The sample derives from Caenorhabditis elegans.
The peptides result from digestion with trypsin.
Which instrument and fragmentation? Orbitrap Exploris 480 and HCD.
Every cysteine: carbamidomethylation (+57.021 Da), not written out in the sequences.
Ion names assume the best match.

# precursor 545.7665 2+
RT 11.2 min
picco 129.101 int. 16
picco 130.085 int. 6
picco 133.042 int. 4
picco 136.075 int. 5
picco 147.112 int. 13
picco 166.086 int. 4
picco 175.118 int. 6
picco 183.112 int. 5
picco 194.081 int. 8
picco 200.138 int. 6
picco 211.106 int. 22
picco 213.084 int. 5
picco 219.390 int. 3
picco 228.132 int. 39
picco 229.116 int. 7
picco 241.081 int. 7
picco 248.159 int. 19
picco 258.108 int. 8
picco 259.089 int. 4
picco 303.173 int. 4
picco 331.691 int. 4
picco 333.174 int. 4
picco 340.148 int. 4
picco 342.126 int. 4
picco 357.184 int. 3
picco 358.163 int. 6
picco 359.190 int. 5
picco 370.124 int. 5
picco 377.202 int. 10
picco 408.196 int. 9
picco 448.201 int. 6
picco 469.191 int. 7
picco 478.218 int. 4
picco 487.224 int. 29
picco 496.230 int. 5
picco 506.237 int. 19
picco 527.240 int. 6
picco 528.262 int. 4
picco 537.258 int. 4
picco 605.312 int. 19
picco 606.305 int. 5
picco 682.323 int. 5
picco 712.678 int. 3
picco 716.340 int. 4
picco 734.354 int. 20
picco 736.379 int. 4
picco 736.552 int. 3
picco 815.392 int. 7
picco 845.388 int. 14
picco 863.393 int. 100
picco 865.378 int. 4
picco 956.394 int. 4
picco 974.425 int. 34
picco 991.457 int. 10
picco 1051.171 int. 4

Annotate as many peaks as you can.
147.11: y1, 248.16: y2, 377.20: y3, 605.31: y5, 734.35: y6, 863.39: y7, 991.46: y8, 496.23: y8(2+), 228.13: b2, 129.10: y1-H2O, 130.09: y1-NH3, 359.19: y3-H2O, 716.34: y6-H2O, 845.39: y7-H2O, 974.43: y8-NH3, 487.22: y8-H2O(2+), 211.11: b2-NH3, 340.15: b3-NH3, 469.19: b4-NH3, 200.14: a2, 229.12: internal EV, 258.11: internal QE

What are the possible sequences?
VQEEVEETK, probability 99%

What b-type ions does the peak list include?
b2.

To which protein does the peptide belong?
YKT6 (Yeast v-SNARE) homolog (ykt-6, Q9TXZ9), residues 145 to 153.

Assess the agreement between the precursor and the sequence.
Since the calculated m/z is 545.7668, the error works out to -0.5 ppm.